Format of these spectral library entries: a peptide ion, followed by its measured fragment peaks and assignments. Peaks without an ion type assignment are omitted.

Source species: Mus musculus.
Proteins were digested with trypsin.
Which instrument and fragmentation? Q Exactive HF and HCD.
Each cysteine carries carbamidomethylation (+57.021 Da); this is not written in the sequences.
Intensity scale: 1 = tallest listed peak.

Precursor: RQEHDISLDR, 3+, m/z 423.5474
157.108   0.09 y1-18 / 158.092   0.14 y1-17 / 173.128   0.18 int. IS-28 / 175.118   0.88 y1 /
183.112   0.07 int. IS-18 / 201.123   0.35 int. IS / 229.117   0.09 int. DI / 253.092   0.11 int. HD /
267.623   0.06 b4-17^2 / 268.139   0.07 b2-17 / 273.118   0.27 y2-17 / 276.137   0.63 b4^2 /
285.166   0.20 b2 / 290.144   0.11 y2 / 316.149   0.08 int. DIS / 324.644   0.05 b5-18^2 /
325.139   0.07 b5-17^2 / 333.650   1.00 b5^2 / 386.213   0.49 a3 / 397.181   0.08 b3-17 /
403.229   0.18 y3 / 414.208   0.78 b3 / 473.231   0.07 y4-17 / 490.260   0.94 y4 /
523.274   0.07 a4 / 551.266   0.17 b4 / 586.317   0.07 y5-17 / 603.344   0.47 y5 /
649.264   0.05 b5-17 / 666.293   0.35 b5 / 718.370   0.36 y6
ID confidence: very high, 99%

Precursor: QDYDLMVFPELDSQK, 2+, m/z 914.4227
120.081   0.28 Imm-F / 129.102   0.19 y1-18 / 136.075   0.80 Imm-Y / 147.112   0.13 y1 /
201.122   0.20 int. DL-28 / 216.096   0.17 a2 / 226.081   0.16 b2-18 / 227.065   0.10 b2-17 /
227.102   0.13 int. PE / 229.118   0.13 int. DL / 243.133   0.20 int. EL / 244.092   0.33 b2 /
245.130   0.12 int. LM / 251.101   0.11 int. DY-28 / 279.096   0.22 int. DY / 340.185   0.11 int. PEL /
362.202   0.29 y3 / 390.128   0.15 b3-17 / 392.181   0.10 int. YDL / 394.124   0.16 int. DYD /
407.156   0.10 b3 / 455.210   0.26 int. PELD / 477.229   0.20 y4 / 504.170   0.29 b4-18 /
505.153   0.47 b4-17 / 507.206   0.07 int. DYDL / 522.182   0.19 b4 / 590.311   0.17 y5 /
618.238   0.21 b5-17 / 635.260   0.11 b5 / 748.293   0.12 b6-18 / 816.408   1.00 y7 /
963.474   0.74 y8 / 1062.547   0.36 y9 / 1193.584   0.32 y10
ID confidence: very high, 99%